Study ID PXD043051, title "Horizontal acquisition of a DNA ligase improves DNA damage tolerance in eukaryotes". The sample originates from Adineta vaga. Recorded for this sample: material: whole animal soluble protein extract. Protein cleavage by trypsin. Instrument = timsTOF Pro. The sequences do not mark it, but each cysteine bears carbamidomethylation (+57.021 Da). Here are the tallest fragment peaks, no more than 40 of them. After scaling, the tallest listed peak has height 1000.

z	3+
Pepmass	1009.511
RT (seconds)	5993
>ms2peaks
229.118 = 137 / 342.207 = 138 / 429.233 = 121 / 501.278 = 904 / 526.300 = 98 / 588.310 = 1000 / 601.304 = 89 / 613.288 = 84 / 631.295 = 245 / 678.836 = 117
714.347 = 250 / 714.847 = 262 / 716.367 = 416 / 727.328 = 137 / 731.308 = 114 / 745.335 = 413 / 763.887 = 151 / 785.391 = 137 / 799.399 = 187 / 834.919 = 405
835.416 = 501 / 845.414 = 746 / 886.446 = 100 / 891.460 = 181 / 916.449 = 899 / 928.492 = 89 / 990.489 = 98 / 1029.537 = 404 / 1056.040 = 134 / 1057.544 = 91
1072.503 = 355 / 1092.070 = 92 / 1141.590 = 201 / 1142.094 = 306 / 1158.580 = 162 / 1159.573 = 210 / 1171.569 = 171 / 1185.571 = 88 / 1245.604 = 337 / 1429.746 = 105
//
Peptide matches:
1. DLISDSNPMVVANAVAALSEIAEQSPQTR (99%)
Formula: C127H212N36O47S; Matched intensity: 71%; Bonds covered: 16 of 28; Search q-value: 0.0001; From protein: Clathrin/coatomer adaptor adaptin-like N-terminal domain-containing protein (XAT740_LOCUS1439, A0A813QRU4); Position in protein: 166-194; Measured neutral mass: 3025.511 Da; Order taken from the database: D1-L2, D5-S6, P8-V10, A12-A16, A17-L18, P26-R29
Fragment assignments:
501.278: y4
588.310: y5 +S
716.367: y6 +Q
845.414: y7 +E
916.449: y8 +A
1029.537: y9 +I
1158.580: y10 +E
1245.604: y11 +S
1429.746: y13 +AL
928.492: y18++
1141.590: y22++
229.118: b2 +DL
342.207: b3 +I
429.233: b4 +S
631.295: b6 +DS
745.335: b7 +N
1072.503: b10 +PMV
1171.569: b11 +V
613.288: b6-H2O
727.328: b7-H2O
1142.094: y22++ isotope
1159.573: y10 isotope